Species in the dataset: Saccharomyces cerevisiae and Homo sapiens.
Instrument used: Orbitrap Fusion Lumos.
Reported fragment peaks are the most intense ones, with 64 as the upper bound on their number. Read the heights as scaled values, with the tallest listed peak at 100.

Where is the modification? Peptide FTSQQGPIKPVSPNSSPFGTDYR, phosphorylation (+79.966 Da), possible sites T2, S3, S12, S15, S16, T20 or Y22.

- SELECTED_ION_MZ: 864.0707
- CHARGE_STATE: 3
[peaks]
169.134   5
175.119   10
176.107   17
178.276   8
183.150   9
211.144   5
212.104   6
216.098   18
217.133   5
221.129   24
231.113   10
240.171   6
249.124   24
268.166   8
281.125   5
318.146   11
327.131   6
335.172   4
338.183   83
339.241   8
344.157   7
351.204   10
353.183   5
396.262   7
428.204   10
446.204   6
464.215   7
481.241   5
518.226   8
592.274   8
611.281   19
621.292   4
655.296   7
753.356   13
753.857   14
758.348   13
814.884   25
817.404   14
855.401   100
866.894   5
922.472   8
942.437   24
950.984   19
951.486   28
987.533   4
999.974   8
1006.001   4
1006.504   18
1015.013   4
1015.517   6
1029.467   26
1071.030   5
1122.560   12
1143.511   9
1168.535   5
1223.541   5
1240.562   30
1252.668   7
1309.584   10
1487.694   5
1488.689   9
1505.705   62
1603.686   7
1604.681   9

Ion evidence (y9 at 1029.467, y10 at 1143.511 and y11 at 1240.562) fits S12, not S15. Agreement with y8 at 942.437, y9 at 1029.467 and y11 at 1240.562 is found for S12 but not for S16. Judged by y7 at 855.401, y9 at 1029.467 and y11 at 1240.562, the fit is to S12 and not to T20. Modified at S12: FTSQQGPIKPVS(+79.97)PNSSPFGTDYR.

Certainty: 0.99
Ion assignments: 175.119 y1 | 338.183 y2 | 611.281 y5 | 758.348 y6 | 855.401 y7 | 428.204 y7²⁺ | 942.437 y8 | 1029.467 y9 | 1143.511 y10 | 1240.562 y11 | 1603.686 y14 | 999.974 y18²⁺ | 249.124 b2 | 464.215 b4 | 592.274 b5 | 987.533 b9 | 1223.541 y11-NH3 | 1309.584 y12-H3PO4 | 655.296 y12-H3PO4²⁺ | 1505.705 y14-H3PO4 | 753.356 y14-H3PO4²⁺ | 817.404 y15-H3PO4²⁺ | 922.472 y17-H3PO4²⁺ | 950.984 y18-H3PO4²⁺ | 1015.013 y19-H3PO4²⁺ | 1122.560 y21-H3PO4²⁺ | 231.113 b2-H2O | 318.146 b3-H2O | 446.204 b4-H2O | 1252.668 b12-H3PO4 | 221.129 a2 | 183.150 PI-CO internal | 211.144 PI internal | 212.104 PN internal | 216.098 SQ internal | 268.166 GPI internal | 339.241 PIK internal | 344.157 SQQ internal | 396.262 GPIK internal | 518.226 PFGTD internal | 753.857 y14-H3PO4²⁺+i | 951.486 y18-H3PO4²⁺+i | 1015.517 y19-H3PO4²⁺+i | 1604.681 y14+i